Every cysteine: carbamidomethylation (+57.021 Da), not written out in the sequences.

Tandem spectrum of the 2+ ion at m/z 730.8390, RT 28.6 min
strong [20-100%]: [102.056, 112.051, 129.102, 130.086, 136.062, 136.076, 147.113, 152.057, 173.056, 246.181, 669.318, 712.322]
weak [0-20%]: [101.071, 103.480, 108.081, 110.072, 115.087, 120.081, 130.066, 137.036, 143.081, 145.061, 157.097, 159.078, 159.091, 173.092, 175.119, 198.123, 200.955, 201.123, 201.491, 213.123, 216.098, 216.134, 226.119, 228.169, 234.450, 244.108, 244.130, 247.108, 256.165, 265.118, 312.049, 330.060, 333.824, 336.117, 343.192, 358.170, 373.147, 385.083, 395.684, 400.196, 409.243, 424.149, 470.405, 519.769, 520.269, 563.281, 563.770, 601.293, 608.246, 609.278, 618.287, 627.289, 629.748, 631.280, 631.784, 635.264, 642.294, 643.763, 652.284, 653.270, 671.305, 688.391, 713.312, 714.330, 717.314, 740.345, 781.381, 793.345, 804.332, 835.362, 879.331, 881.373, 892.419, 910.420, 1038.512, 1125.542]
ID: [Carbamyl]-EYSKEGWEYVK - 99%
Chemical formula: C67H93N15O22; Error: +1.0 ppm; Intensity explained: 48%; Bond coverage: 8 of 10; Protein: MICOS complex subunit MIC13 (MICOS13, Q5XKP0); Location: 104-114; Taxon: Homo sapiens
What each peak is: y1-18 129.102 | immonium Y 136.076 | b1 173.056 | y1 147.113 | y1-17 130.086 | immonium E 102.056 | y2 246.181 | a1 145.061 | y7 910.420 | y3 409.243 | y6 781.381 | y9 1125.542 | immonium W 159.091 | y8 1038.512 | b2 336.117 | y4-18 520.269 | int. EGW 373.147 | y7-18 892.419 | b9^2+ 608.246 | y8^2+ 519.769 | y9^2+ 563.281 | y2-18 228.169

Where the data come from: The analysed material came from Homo sapiens. The sample: material: lung tissue; clinical group: adjacent non-tumor lung; method: label-free LC-MS/MS, Q Exactive, basic reversed-phase fractionation; fraction: bRPLC fraction 05. The proteins underwent trypsin digestion. The experiment used HCD for fragmentation.